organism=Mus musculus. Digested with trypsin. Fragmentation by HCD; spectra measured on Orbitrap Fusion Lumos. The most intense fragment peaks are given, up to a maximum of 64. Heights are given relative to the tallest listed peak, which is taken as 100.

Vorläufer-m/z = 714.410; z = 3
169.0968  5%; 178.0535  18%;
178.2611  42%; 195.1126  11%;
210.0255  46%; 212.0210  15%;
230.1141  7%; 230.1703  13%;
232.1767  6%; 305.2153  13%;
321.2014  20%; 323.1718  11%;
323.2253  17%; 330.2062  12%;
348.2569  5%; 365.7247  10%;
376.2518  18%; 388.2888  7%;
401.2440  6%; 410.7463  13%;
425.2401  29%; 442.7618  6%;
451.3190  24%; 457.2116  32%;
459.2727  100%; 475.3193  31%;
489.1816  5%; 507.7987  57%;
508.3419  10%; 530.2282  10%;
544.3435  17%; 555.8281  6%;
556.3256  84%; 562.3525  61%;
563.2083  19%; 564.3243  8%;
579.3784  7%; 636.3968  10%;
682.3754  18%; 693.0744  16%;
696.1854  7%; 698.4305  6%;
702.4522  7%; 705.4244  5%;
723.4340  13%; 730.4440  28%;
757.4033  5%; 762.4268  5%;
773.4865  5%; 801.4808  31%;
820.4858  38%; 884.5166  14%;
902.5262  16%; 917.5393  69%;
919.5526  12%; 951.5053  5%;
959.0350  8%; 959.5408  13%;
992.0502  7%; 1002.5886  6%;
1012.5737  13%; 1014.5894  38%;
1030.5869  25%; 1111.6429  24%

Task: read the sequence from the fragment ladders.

A precursor at m/z 714.410 with charge 3+ means a neutral mass of 2140.208 Da.

y series, read from the C-terminus, beginning at water plus a proton (19.018):
y1 451.3190: +432.3012 = K(+304.21)
y2 508.3419: +57.0229 = G
y3 579.3784: +71.0365 = A
y4 636.3968: +57.0184 = G
y5 723.4340: +87.0372 = S
y6 820.4858: +97.0518 = P
y7 917.5393: +97.0535 = P
y8 1014.5894: +97.0501 = P
y9 1111.6429: +97.0535 = P
The whole peptide (MH+) lies 1029.57 above the last y ion, matching an unread stretch

b ions read from the N-terminal end; the starting point is a proton (1.007):
b1 376.2518: +375.2445 = A with the terminal +304.21
b2 475.3193: +99.0675 = V
b3 562.3525: +87.0332 = S
b5 730.4440: +168.0915 = a gap that may be A + P (this step gives no order)
b6 801.4808: +71.0368 = A
b7 902.5262: +101.0454 = T
b8 1030.5869: +128.0607 = Q

Combined: [TMTpro]-AVS(168.0915 Da)ATQPPPPSGAGK[TMTpro]. These steps give only the mass of each gap.

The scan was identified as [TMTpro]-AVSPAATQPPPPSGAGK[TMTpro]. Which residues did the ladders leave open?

168.0915: PA, 168.090 by calculation
Its calculated mass is 2140.214 Da, and the precursor gives 2140.208.

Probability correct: 0.99
Matched peaks: y(7) 2+ (459.2727) | y(9) 2+ (556.3256) | y(7) (917.5393) | b(3) (562.3525) | y(8) 2+ (507.7987) | y(8) (1014.5894) | y(6) (820.4858) | b(6) (801.4808) | b(2) (475.3193) | b(5) (730.4440) | b(8) (1030.5869) | y(1) (451.3190) | y(9) (1111.6429) | b(1) (376.2518) | b(3)-H2O (544.3435) | b(7) (902.5262) | b(7)-H2O (884.5166) | b(8)-H2O (1012.5737) | y(6) 2+ (410.7463) | whole tag (305.2153) | y(5) (723.4340) | internal-QPP (323.1718) | internal-PP (195.1126) | y(2) (508.3419) | y(4) (636.3968) | a(5) (702.4522) | internal-TQ (230.1141) | y(3) (579.3784) | a(8) (1002.5886) | y(5)-H2O (705.4244) | internal-PA (169.0968) | a(6) (773.4865) | a(1) (348.2569)